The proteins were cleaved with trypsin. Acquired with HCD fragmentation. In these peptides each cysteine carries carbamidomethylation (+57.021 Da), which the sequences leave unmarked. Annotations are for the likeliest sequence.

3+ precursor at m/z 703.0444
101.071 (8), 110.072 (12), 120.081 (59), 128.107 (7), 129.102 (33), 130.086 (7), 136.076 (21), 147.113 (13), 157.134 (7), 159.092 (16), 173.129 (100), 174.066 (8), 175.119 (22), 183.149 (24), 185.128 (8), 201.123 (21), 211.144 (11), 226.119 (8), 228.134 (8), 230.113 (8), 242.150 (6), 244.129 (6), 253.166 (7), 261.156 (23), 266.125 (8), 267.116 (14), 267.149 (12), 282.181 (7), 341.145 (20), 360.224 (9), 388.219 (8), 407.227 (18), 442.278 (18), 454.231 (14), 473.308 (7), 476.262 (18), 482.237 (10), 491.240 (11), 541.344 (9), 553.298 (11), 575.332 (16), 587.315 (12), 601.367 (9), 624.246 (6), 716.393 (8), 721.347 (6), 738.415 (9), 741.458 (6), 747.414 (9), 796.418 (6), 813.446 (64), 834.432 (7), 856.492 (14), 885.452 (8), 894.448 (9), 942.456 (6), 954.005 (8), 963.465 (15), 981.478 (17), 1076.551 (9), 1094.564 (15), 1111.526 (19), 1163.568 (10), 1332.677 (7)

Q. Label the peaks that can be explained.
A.
  147.113 y1
  261.156 y2
  360.224 y3
  473.308 y4
  601.367 y5
  716.393 y6
  813.446 y7
  407.227 y7++
  1332.677 y12
  954.005 y18++
  201.123 b2
  1094.564 b11
  129.102 y1-H2O
  130.086 y1-NH3
  244.129 y2-NH3
  796.418 y7-NH3
  1076.551 b11-H2O
  173.129 a2
  157.134 int LA-CO
  183.149 int PL-CO
  185.128 int LA
  211.144 int PL
  242.150 int QL
  266.125 int AGH
  282.181 int PLA
  341.145 int PDQ
  454.231 int LPDQ
  476.262 int PLAGH
  553.298 int PDQLV
  575.332 int PLAGHV
  101.071 imm(Q)
  110.072 imm(H)
  120.081 imm(F)

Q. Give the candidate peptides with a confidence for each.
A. TVPLAGHVGFDSLPDQLVNK (fairly high)